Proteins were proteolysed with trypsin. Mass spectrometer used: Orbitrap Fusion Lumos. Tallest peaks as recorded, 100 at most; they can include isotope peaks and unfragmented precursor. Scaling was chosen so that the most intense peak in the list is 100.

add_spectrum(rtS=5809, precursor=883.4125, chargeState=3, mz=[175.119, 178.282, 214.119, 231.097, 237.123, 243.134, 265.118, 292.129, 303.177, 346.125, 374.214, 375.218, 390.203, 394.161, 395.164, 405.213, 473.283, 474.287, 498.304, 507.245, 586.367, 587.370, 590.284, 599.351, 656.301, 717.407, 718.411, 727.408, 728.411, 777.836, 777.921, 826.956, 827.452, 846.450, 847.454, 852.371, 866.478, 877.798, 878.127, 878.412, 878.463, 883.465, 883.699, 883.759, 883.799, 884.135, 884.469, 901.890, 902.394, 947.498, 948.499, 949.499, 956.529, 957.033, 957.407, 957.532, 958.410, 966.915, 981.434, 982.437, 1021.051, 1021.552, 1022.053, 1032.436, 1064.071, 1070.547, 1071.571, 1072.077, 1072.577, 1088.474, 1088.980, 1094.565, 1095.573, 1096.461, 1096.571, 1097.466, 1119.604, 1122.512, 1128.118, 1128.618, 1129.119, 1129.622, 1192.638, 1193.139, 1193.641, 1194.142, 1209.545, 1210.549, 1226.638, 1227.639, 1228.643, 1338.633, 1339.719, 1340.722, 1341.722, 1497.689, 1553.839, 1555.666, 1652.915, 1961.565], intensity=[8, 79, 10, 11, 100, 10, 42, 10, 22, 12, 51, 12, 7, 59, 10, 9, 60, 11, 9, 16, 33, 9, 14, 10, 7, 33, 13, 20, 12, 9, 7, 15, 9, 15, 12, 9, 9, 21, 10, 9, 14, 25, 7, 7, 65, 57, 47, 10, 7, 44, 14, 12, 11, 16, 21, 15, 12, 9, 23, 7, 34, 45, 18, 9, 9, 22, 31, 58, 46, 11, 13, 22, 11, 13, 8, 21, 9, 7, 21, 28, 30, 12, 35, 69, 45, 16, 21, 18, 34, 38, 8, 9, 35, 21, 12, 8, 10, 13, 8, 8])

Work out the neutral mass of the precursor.
Using (m/z − 1.00728) × 3, the mass is 2647.216 Da.

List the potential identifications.
SGFLEM[Oxidation]SNVDLTDEFTEMIVAQR
Conf.: 99%

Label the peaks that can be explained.
y1	175.12
b3	292.13
y2	303.18
internal-TDE	346.13
y3	374.21
y3 13C	375.22
internal-FLE	390.20
b4	405.21
y4	473.28
y4 13C	474.29
y5	586.37
y5 13C	587.37
y6	717.41
y6 13C	718.41
y7	846.45
y7 13C	847.45
y8	947.50
y8 13C	948.50
y8 13C2	949.50
b9	981.43
b9 13C	982.44
y9	1094.57
y9 13C	1095.57
b10	1096.46
y9 13C2	1096.57
y19++	1122.51
b11	1209.55
b11 13C	1210.55
y11	1338.63